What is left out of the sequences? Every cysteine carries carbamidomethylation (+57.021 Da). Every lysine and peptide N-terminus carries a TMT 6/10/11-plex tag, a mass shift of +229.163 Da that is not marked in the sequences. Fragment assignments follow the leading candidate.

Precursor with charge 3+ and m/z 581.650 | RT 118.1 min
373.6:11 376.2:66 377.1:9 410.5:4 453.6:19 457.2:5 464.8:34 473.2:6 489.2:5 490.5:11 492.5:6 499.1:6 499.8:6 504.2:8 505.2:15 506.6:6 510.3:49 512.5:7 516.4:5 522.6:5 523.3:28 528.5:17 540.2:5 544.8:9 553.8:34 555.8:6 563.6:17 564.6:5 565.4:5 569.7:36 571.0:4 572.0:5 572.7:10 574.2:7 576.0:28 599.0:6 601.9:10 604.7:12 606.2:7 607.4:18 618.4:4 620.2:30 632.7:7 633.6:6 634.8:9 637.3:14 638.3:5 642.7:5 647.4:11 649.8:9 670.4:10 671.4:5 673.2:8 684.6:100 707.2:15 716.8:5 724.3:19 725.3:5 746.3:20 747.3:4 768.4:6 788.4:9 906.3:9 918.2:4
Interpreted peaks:
y1 +K 376.2
y2 +F 523.3
y3 +N 637.3
y4 +S 724.3
y6++ +CL 499.1
b4 647.4
b5 +V 746.3
b5++ 373.6
b6 +C 906.3
b6++ 453.6
b7++ +L 510.3
b8++ +S 553.8
b10++ +NF 684.6
b8-H2O++ 544.8
b9-H2O++ 601.9
y1 M+1 377.1
y3 M+1 638.3
y4 M+1 725.3
b5 M+1 747.3
Proposed peptides:
1) SACVVCLSNFK: 0.99
Modifications: only the fixed ones
Matched intensity: 49%
Source protein: Mitochondrial ubiquitin ligase activator of NFKB 1 (Mul1, Q8VCM5)
Species: Mus musculus
Neutral mass: 1741.928 Da
Stretches of unproven order: S1-V4

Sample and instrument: The study's record names Homo sapiens and Mus musculus. Sample details: material: hippocampus; tmt channels: Ubqln2 knockout and wild type littermates mixed; method: TMT10-plex SPS-MS3, Orbitrap Fusion; fraction: 4. The proteins had been digested by trypsin. MS2 fragmentation method: CID. Fragment tolerance: 0.5 m/z.